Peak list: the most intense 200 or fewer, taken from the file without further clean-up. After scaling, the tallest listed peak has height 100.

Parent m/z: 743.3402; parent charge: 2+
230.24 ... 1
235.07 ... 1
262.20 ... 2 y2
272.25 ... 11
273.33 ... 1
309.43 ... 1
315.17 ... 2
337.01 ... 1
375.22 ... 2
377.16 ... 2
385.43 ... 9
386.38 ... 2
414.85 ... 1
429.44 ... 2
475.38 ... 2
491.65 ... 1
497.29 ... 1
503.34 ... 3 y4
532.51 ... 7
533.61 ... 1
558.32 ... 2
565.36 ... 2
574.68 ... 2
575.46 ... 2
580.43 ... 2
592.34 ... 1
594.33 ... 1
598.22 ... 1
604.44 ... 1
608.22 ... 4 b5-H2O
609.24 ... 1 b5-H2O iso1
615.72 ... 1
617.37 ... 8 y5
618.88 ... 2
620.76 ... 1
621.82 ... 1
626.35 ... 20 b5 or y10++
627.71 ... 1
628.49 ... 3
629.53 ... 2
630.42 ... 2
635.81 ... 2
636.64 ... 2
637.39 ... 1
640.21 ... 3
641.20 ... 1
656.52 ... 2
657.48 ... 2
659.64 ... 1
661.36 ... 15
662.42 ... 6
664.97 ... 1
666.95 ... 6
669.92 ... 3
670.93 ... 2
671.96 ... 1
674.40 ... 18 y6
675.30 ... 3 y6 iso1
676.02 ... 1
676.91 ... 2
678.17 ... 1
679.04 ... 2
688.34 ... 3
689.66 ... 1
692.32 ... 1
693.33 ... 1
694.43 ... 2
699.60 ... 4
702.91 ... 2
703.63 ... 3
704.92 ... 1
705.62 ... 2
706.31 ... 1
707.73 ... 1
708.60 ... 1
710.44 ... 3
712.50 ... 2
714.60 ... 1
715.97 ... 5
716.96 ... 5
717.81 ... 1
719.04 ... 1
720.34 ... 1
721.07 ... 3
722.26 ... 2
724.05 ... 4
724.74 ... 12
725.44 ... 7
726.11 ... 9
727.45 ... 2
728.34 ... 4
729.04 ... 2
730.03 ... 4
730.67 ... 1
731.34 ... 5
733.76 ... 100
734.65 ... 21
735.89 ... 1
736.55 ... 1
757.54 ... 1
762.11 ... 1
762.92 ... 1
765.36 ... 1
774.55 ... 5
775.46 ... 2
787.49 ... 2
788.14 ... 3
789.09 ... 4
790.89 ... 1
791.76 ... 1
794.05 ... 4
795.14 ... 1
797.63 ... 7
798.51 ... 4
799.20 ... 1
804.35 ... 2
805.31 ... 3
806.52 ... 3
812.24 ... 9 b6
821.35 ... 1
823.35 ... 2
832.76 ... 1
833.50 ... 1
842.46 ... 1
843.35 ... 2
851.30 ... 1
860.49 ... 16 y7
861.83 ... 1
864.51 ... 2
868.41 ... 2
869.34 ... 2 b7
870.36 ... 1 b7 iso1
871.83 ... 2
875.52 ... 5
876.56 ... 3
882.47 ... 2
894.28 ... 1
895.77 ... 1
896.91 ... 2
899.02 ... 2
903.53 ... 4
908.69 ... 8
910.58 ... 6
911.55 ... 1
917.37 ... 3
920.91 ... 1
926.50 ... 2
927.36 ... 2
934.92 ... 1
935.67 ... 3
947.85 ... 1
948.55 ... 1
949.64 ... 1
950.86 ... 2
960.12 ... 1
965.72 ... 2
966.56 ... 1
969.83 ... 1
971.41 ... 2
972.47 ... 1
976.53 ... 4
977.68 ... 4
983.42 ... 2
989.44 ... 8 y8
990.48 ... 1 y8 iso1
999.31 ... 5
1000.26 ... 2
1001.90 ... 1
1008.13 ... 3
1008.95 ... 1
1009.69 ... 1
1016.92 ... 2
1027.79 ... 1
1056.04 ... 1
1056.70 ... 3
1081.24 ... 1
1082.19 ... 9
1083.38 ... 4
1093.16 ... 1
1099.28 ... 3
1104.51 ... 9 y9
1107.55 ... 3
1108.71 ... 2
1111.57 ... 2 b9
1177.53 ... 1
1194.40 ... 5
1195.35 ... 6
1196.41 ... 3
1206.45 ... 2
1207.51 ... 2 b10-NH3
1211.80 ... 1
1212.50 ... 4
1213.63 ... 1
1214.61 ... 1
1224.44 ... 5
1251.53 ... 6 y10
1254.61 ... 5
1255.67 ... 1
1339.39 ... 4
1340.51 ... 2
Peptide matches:
* SFFDEWGNQLDK | 99%
Modifications: none
Explained intensity: 17%
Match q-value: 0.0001

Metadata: Species in the dataset: Bathymodiolus thermophilus and Bathymodiolus azoricus. The sample: material: gill tissue. Peptides were generated by digestion with trypsin. Low-resolution MS/MS; allow 0.5 m/z on fragment masses.